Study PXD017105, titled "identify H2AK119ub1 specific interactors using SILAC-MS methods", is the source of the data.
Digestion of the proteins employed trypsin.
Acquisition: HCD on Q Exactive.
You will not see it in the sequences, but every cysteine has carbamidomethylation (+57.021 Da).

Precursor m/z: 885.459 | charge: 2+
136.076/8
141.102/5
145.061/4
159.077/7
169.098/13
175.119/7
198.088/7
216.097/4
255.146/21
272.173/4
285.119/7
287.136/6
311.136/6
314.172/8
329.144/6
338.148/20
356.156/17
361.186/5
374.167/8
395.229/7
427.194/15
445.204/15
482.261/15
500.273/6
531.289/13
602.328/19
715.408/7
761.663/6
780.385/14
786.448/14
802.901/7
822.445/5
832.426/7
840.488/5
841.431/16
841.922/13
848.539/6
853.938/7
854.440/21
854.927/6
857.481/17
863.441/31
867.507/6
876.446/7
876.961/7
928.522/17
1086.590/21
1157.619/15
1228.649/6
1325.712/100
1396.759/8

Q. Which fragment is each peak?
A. y1 (175.12); y5 (531.29); y6 (602.33); y7 (715.41); y8 (786.45); y9 (857.48); y10 (928.52); y12 (1086.59); y13 (1157.62); y15 (1325.71); y16 (1396.76); b2 (145.06); b3 (216.10); b5 (374.17); b6 (445.20); b3-H2O (198.09); b4-H2O (285.12); b5-H2O (356.16); b6-H2O (427.19); precursor-H2O^2 (876.45); int. AP-CO (141.10); int. AS (159.08); int. AP (169.10); int. GASA (287.14)

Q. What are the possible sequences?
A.
1. SGASAAPAASAAAALAPSATR (99%)

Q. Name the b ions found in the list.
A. b2, b3, b5 and b6.

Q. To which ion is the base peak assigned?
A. The peak at m/z 1325.712 comes from y15, that is, the last 15 residues (PAASAAAALAPSATR), charge 1+.

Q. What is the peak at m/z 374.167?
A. The identity of the m/z 374.167 peak is b5: the first 5 residues (SGASA), charge 1+.

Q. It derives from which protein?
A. Centromere protein V (CENPV, Q7Z7K6), residues 21 to 41.